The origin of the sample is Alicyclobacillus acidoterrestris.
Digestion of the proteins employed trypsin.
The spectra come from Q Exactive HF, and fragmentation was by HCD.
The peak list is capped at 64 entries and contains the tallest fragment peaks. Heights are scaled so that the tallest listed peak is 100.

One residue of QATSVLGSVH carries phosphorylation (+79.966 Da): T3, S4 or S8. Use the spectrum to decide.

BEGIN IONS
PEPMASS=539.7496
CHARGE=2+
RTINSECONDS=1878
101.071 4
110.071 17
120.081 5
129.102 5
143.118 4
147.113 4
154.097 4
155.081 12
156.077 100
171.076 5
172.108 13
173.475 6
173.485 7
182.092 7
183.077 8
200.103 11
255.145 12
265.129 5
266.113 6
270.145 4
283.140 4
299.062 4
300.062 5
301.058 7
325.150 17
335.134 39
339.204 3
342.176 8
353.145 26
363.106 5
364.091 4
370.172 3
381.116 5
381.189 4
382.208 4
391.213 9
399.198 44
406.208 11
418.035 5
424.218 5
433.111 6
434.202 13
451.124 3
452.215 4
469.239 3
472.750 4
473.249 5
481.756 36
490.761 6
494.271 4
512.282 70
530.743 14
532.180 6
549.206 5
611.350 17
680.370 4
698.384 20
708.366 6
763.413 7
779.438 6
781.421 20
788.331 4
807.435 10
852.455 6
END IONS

T3 carries the modification: QAT(+79.97)SVLGSVH. Supporting ion data: b3 at 381.116 and y7 at 698.384. Fit: T3, not S4. Looking at y4 at 399.198, y5 at 512.282 and y7 at 698.384, the match is with T3, not with S8.

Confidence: 99%
Fragment assignments: 101.071 a1, 110.071 immonium H, 156.077 y1, 172.108 a2, 182.092 b2-18, 183.077 b2-17, 200.103 b2, 255.145 y2, 283.140 b3-98, 342.176 y3, 363.106 b3-18, 364.091 b3-17, 370.172 b4-98, 381.116 b3, 381.189 y4-18, 391.213 y8-98^2+, 399.198 y4, 451.124 b4-17, 469.239 b5-98, 490.761 prec-98^2+, 494.271 y5-18, 512.282 y5, 530.743 prec-18^2+, 549.206 b5-18, 611.350 y6, 680.370 y7-18, 698.384 y7, 781.421 y8-98, 852.455 y9-98